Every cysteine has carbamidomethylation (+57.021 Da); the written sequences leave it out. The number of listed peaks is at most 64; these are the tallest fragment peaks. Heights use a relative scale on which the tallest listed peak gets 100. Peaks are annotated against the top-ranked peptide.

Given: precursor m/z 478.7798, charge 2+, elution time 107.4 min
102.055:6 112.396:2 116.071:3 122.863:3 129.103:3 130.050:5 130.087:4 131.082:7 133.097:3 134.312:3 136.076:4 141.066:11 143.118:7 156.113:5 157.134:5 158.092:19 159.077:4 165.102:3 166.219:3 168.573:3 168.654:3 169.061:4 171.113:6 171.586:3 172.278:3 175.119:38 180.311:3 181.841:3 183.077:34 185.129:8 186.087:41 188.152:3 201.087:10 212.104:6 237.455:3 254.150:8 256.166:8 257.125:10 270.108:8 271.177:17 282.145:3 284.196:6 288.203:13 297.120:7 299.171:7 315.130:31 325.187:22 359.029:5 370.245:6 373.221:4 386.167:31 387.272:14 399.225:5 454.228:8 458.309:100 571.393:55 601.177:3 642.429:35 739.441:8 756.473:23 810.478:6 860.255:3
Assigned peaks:
m/z 458.309: y4
m/z 571.393: y5
m/z 186.087: internal AN
m/z 175.119: y1
m/z 642.429: y6
m/z 183.077: b2-H2O
m/z 315.130: b3
m/z 386.167: b4
m/z 756.473: y7
m/z 158.092: y1-NH3
m/z 271.177: y2-NH3
m/z 387.272: y3
m/z 288.203: y2
m/z 257.125: internal ANA
m/z 201.087: b2
m/z 185.129: internal AI
m/z 739.441: y7-NH3
m/z 256.166: internal AIA
m/z 299.171: internal NAI
m/z 143.118: internal AV-CO
m/z 297.120: b3-H2O
m/z 810.478: y8-NH3
m/z 102.055: a1
m/z 284.196: internal IAV
m/z 171.113: internal AV
m/z 370.245: y3-NH3
m/z 130.050: b1
m/z 157.134: internal AI-CO
Proposed sequence: [Acetyl]-SANAIAVLR (secure)
Elemental formula: C41H73N13O13
Calculated mass: 955.5451 Da
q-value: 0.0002
Residues whose order the peaks leave open: none

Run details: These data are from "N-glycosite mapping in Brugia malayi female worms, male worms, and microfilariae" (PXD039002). Taxon: Brugia malayi. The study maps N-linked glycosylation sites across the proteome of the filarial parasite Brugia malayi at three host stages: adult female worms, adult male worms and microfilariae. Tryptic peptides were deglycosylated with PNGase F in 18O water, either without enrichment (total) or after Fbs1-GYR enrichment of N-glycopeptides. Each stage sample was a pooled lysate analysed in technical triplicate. Recorded for this sample: material: whole worms; time: adult male; treatment: PNGase F deglycosylation in 18O water; extract: total tryptic peptides (no enrichment). Digestion protease: trypsin. Note that the instrument was Q Exactive.